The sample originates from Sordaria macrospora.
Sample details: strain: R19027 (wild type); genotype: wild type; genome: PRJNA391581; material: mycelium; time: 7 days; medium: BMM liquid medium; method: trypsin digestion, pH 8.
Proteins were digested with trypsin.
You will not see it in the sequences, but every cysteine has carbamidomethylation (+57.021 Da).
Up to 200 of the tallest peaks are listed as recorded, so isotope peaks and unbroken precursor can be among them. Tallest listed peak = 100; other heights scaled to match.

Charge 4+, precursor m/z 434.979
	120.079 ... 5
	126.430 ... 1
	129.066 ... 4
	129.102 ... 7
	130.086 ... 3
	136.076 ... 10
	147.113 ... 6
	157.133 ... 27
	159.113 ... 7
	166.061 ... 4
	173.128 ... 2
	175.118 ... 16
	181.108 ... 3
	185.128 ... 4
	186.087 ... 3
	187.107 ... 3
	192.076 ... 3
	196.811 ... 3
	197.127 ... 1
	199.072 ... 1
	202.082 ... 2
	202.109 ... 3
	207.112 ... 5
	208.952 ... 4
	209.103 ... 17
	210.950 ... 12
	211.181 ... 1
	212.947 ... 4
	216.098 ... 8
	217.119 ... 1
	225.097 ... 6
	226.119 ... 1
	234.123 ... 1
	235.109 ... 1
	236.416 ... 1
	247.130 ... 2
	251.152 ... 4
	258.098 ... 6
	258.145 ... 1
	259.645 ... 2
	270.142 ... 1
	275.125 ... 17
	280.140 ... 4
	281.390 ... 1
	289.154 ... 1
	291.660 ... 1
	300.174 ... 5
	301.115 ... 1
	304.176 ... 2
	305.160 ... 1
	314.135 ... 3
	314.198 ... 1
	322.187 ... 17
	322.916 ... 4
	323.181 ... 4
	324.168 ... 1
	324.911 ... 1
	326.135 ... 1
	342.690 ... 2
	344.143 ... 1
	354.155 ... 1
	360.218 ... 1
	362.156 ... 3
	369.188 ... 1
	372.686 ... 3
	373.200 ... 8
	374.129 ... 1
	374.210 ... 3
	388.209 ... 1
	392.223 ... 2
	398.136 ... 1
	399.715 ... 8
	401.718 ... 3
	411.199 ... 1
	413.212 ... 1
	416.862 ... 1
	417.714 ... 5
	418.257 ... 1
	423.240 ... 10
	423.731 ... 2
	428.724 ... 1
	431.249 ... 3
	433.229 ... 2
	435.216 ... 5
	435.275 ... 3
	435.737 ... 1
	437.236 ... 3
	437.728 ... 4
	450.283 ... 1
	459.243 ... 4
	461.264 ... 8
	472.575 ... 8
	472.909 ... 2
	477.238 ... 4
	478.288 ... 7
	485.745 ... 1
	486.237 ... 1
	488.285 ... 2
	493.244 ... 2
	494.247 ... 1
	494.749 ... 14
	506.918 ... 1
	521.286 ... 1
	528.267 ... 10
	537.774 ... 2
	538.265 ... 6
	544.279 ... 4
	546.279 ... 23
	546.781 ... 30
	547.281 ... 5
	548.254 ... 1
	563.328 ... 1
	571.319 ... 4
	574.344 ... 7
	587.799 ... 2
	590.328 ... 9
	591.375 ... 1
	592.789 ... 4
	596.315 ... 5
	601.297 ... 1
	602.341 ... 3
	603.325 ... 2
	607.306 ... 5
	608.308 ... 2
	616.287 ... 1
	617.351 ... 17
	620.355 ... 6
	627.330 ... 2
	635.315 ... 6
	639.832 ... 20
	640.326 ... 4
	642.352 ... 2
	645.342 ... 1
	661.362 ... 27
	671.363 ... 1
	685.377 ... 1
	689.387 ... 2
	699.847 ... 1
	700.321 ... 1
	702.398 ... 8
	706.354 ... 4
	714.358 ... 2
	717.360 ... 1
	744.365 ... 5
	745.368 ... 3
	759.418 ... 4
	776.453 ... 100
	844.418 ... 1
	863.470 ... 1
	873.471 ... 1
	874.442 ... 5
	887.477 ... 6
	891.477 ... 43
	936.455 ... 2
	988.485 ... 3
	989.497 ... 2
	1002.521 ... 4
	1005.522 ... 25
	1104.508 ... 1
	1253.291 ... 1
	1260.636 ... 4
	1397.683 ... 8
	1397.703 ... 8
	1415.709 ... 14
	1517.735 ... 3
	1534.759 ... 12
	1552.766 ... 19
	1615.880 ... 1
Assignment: ALHHSVSNN(+0.98)GQIFRR [high]
Intensity explained: 61%
Bond coverage: 12 of 14
Source protein: K Homology domain-containing protein (SMACR_06322, A0A8S9A2Y0)
Organism: Sordaria macrospora
Observed mass: 1735.887 Da
Identified fragments: 120.08 -> immonium F; 157.13 -> a_2; 159.11 -> internal SV-CO; 175.12 -> y_1; 185.13 -> b_2; 186.09 -> internal GQ; 187.11 -> internal SV; 202.08 -> internal SN; 225.10 -> internal HS; 247.13 -> internal HH-CO; 251.15 -> internal LH; 275.13 -> internal HH; 301.12 -> internal N(+0.98)GQ; 304.18 -> b_3-H2O; 314.20 -> y_2-NH3; 322.19 -> b_3; 323.18 -> b_6++; 324.17 -> internal HSV; 360.22 -> y_5++; 362.16 -> internal HHS; 374.13 -> internal SNN(+0.98)G; 388.21 -> internal LHH; 411.20 -> internal HSVS; 431.25 -> a_4; 437.73 -> y_7-NH3++; 459.24 -> b_4; 461.26 -> y_3-NH3; 472.58 -> y_12+++; 472.91 -> y_12+++ isotope; 478.29 -> y_3; 494.75 -> y_8-NH3++; 528.27 -> b_5-H2O; 537.77 -> y_9-H2O++; 538.27 -> y_9-NH3++; 546.28 -> b_5; 546.78 -> y_9++; 547.28 -> y_9++ isotope; 574.34 -> y_4-NH3; 587.80 -> y_10-NH3++; 591.38 -> y_4; 596.32 -> y_10++; 617.35 -> a_6; 627.33 -> b_6-H2O; 639.83 -> y_11++; 645.34 -> b_6; 699.85 -> y_12-NH3++; 702.40 -> y_5-NH3; 759.42 -> y_6-NH3; 776.45 -> y_6; 874.44 -> y_7-NH3; 891.48 -> y_7; 988.49 -> y_8-NH3; 989.50 -> y_8-NH3 isotope; 1005.52 -> y_8; 1260.64 -> y_11-H2O; 1397.70 -> y_12-H2O; 1415.71 -> y_12; 1534.76 -> y_13-H2O; 1552.77 -> y_13